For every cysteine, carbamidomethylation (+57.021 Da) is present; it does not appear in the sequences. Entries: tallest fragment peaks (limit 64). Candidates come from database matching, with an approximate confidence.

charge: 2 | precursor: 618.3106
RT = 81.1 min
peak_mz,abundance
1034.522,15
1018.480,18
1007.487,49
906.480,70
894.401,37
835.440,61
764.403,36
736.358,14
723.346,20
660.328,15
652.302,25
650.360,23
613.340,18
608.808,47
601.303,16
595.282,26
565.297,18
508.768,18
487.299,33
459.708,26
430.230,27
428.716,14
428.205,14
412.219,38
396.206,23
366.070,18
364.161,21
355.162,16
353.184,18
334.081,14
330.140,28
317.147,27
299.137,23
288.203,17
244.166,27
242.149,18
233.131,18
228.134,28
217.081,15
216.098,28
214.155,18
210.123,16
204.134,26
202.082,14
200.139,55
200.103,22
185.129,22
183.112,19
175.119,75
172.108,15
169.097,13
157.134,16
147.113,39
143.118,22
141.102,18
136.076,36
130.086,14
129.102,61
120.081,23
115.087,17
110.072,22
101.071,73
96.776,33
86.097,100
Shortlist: {"NSQAANYAQLR": "firm, 99%"}
PTMs: none; Elemental formula: C51H82N18O18; Calculated mass: 1234.6054 Da; Intensity explained: 32%; Bond coverage: 8 of 10; Residues whose order the peaks leave open: N1-S2, A8-Q9
Peak labels: 175.119 is y1 +R | 288.203 is y2 +L | 487.299 is y4 +AQ | 650.360 is y5 +Y | 764.403 is y6 +N | 835.440 is y7 +A | 906.480 is y8 +A | 202.082 is b2 +NS | 330.140 is b3 +Q | 86.097 is immonium L/I | 101.071 is immonium Q | 136.076 is immonium Y

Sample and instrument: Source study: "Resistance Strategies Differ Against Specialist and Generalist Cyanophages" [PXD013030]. Conditions of this sample: organism: Synechococcus; treatment: cyanophage infection. The digestion used trypsin. Setup: Q Exactive, HCD.